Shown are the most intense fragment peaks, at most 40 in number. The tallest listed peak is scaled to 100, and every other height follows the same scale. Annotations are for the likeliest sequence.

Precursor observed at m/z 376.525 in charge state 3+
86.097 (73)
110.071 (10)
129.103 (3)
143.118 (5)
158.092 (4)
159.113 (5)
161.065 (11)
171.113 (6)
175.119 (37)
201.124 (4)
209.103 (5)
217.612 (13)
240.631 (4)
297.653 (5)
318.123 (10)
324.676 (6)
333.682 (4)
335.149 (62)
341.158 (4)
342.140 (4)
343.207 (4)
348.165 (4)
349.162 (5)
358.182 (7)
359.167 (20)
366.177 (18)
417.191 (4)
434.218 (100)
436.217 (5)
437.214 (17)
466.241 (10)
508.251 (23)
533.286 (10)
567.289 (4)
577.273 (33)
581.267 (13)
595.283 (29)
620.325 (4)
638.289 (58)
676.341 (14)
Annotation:
175.119	y_1+ +R
335.149	y_2+ +C(cam)
434.218	y_3+ +V
217.612	y_3++
533.286	y_4+ +V
366.177	b_3+ +DLH
437.214	b_4+ +A
508.251	b_5+ +A
595.283	b_6+ +S
158.092	y_1-NH3+
318.123	y_2-NH3+
417.191	y_3-NH3+
348.165	b_3-H2O+
577.273	b_6-H2O+
676.341	b_7-H2O+
201.124	a_2+
567.289	a_6+
209.103	int. HA
86.097	Imm-L/I
110.071	Imm-H
Top candidate: DLHAASVVC(cam)R
Assignment confidence: 99%
Modified residues: carbamidomethylation on C9; Theoretical neutral mass: 1126.5553 Da; Share of listed intensity explained: 72%; Backbone bonds with an ion: 7 of 9; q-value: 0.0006; Order not fixed by the main ion series: D1-H3

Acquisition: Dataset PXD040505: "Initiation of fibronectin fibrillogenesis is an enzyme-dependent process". Species: Homo sapiens. Proteins reduced with DTT, alkylated with iodoacetamide, trypsin digested in solution or in gel; C18 desalting; reverse-phase nanoLC on a Reprosil capillary; Q Exactive Plus or HF, positive mode, top 10 or top 18 HCD; MaxQuant or Andromeda search with lysine oxidation as a variable modification. Digest: trypsin. For these spectra the fragmentation method was HCD.